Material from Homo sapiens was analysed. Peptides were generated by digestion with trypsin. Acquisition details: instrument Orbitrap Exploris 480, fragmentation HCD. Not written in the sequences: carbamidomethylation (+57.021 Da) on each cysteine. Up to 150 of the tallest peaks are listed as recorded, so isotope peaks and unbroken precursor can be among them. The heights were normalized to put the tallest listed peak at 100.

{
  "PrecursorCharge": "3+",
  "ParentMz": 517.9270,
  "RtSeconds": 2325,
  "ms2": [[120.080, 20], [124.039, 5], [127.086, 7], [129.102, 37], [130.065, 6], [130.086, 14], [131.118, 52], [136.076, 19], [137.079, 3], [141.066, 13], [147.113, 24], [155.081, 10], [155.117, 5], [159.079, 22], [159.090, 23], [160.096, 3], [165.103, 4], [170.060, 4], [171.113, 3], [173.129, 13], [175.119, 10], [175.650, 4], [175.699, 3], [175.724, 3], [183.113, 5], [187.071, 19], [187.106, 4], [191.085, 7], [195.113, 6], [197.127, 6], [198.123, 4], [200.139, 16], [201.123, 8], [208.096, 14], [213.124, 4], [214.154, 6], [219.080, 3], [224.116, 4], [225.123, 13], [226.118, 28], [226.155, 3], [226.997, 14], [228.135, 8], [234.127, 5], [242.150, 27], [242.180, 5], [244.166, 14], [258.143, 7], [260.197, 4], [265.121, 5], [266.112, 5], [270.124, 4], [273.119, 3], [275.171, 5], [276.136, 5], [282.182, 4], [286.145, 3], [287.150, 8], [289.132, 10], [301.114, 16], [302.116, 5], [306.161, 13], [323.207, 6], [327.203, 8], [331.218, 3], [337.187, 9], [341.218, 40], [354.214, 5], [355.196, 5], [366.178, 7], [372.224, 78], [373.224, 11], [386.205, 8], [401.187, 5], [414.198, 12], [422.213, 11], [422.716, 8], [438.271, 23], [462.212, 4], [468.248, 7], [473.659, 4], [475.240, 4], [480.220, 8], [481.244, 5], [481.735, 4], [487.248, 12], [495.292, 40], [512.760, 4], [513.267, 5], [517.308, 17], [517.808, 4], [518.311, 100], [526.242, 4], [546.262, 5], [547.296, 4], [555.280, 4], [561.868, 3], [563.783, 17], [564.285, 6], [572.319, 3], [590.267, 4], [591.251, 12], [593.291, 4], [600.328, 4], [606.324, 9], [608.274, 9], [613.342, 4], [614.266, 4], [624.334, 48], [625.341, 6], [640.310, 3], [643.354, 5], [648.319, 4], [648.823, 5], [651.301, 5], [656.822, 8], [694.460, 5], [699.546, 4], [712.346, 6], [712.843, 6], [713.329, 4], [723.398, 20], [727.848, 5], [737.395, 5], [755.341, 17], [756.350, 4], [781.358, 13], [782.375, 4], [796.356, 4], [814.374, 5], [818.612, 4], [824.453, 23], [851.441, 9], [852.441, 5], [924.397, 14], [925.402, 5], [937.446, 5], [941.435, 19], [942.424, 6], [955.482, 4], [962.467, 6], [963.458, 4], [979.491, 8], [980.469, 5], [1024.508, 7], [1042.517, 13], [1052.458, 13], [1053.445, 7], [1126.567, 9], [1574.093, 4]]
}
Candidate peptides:
1) KIWGSAQGMDSMLK: very likely
Mods: none; Share of listed intensity explained: 11%; Bonds covered: 7 of 13; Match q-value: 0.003; Protein: Chromodomain Y-like protein (CDYL, Q9Y232); Organism: Homo sapiens
Annotated peaks: y1-18 at 129.102 | y1-17 at 130.086 | y1 at 147.113 | imm. W at 159.090 | y2 at 260.197 | y3-18 at 373.224 | b7^2 at 386.205 | b5 at 572.319 | y5 at 593.291 | b6 at 643.354 | y13^2 at 712.346 | y13^2 iso1 at 712.843 | y7 at 781.358 | y9 at 980.469
Probable second peptide in the scan: LQWFQNHLDPQK, 3+, precursor 518.60. Ions: b2 at 242.150 | y2 at 275.171 | y3 at 372.224 | y4 at 487.248 | y6 at 737.395 | y7 at 851.441 | y8 at 979.491 | y9 at 1126.567